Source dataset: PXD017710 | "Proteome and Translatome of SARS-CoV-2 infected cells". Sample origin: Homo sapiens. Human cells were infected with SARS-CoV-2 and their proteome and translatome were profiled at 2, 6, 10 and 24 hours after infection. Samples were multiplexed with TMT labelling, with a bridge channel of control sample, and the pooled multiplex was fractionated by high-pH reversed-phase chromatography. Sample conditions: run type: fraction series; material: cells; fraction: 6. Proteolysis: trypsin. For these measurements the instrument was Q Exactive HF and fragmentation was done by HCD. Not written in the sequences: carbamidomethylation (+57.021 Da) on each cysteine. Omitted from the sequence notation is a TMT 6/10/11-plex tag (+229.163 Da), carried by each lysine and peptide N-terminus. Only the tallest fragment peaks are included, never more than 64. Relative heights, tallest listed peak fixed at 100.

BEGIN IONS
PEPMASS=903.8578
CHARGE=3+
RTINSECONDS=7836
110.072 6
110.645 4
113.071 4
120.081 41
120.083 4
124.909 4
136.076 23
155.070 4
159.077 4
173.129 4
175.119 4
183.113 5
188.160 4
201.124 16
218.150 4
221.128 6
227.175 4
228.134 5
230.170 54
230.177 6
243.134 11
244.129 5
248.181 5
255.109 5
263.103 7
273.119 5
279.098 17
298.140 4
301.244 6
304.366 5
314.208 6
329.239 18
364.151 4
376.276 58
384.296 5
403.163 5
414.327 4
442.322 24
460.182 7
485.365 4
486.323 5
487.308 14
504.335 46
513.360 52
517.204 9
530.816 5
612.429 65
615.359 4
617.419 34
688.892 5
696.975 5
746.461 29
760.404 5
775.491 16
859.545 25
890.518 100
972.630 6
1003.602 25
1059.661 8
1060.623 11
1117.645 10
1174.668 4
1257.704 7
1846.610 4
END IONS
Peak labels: Imm-F (120.08); Imm-Y (136.08); int GT (159.08); int IS-CO (173.13); int IS-H2O (183.11); int IS (201.12); int IL (227.18); int LGG (228.13); intact tag (230.17); int LE (243.13); int FD (263.10); int GGGT (273.12); int YD (279.10); a1 (301.24); int ISI (314.21); b1 (329.24); int TFD (364.15); y1 (376.28); a2 (414.33); b2 (442.32); a3 (485.37); y2-H2O (486.32); y2-NH3 (487.31); y2 (504.34); b3 (513.36); b4 (612.43); y3 (617.42); y4 (746.46); b5 (775.49); y5 (859.55); b6 (890.52); y6 (972.63); b7 (1003.60); y7 (1059.66); b8 (1060.62); b9 (1117.65); b10 (1174.67); b11-H2O (1257.70)
Best hit: VIAVYDLGGGTFDISILEIQK
Confidence: 99%
Other candidates: -
Modifications: only the fixed ones
Elemental formula: C120[13C]8H207N25[15N]2O36
Monoisotopic mass: 2708.5406 Da
Backbone bonds with an ion: 17 of 20
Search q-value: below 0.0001
Residues whose order the peaks leave open: T11-I14